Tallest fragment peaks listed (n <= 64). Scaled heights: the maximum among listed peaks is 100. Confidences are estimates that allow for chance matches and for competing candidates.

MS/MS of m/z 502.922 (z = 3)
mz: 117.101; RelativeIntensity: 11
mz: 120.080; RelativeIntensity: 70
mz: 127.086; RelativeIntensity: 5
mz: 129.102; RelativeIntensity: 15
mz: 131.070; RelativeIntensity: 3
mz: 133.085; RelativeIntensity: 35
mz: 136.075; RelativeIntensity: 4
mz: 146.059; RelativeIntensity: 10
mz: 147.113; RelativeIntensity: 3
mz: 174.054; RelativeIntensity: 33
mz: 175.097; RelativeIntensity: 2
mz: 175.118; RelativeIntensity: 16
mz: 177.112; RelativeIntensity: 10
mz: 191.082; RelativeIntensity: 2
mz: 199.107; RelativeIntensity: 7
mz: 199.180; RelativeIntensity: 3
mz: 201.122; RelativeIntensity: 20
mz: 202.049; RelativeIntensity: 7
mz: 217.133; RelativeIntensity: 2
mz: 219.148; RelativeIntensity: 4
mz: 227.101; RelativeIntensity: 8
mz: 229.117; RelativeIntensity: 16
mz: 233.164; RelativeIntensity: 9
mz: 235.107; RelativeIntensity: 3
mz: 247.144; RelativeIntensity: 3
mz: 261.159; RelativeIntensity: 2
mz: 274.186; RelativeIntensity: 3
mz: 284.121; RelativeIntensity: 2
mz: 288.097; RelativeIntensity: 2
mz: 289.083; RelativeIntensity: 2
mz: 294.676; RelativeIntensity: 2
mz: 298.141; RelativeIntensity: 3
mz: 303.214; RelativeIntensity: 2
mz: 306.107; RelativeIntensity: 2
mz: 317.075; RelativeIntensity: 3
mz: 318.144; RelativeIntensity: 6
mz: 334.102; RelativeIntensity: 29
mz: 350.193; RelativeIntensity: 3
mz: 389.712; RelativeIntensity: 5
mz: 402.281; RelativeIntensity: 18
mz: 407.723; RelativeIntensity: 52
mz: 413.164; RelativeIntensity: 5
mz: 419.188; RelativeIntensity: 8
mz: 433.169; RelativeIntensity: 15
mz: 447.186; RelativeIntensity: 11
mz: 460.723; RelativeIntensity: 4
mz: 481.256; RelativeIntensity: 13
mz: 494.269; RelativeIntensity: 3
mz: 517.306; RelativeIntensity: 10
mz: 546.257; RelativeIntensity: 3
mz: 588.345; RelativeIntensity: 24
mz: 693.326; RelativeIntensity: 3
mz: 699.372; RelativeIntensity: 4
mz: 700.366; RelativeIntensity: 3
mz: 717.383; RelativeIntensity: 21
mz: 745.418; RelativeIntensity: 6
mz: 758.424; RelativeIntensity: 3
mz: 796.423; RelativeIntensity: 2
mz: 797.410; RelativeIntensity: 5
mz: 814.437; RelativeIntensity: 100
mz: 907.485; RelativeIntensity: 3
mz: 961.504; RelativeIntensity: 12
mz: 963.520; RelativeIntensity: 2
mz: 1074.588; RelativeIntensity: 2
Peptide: VW(+31.99)DLFPEADKVR
Chance of being right: 90%
Intensity explained: 71%; Cleavages seen: 10 of 11; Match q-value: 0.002
Annotated peaks:
175.12 → y1
274.19 → y2
402.28 → y3
517.31 → y4
588.35 → y5
294.68 → y5++
717.38 → y6
814.44 → y7
407.72 → y7++
961.50 → y8
481.26 → y8++
1074.59 → y9
318.14 → b2
433.17 → b3
546.26 → b4
693.33 → b5
699.37 → y6-H2O
350.19 → y6-H2O++
796.42 → y7-H2O
797.41 → y7-NH3
199.11 → internal PE-CO
201.12 → internal DL-CO
227.10 → internal PE
229.12 → internal DL
233.16 → internal LF-CO
261.16 → internal LF
298.14 → internal PEA
306.11 → internal W(+31.99)D-CO
334.10 → internal W(+31.99)D
413.16 → internal PEAD
447.19 → internal W(+31.99)DL
120.08 → imm. F

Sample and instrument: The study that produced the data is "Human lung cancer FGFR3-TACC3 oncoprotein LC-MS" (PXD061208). Material from Homo sapiens was analysed. Sample details: strain: A549; material: cell lysate immunoprecipitate; extract: anti-FLAG immunoprecipitation. The digestion used trypsin. Spectra from Orbitrap Exploris 480, fragmentation method HCD.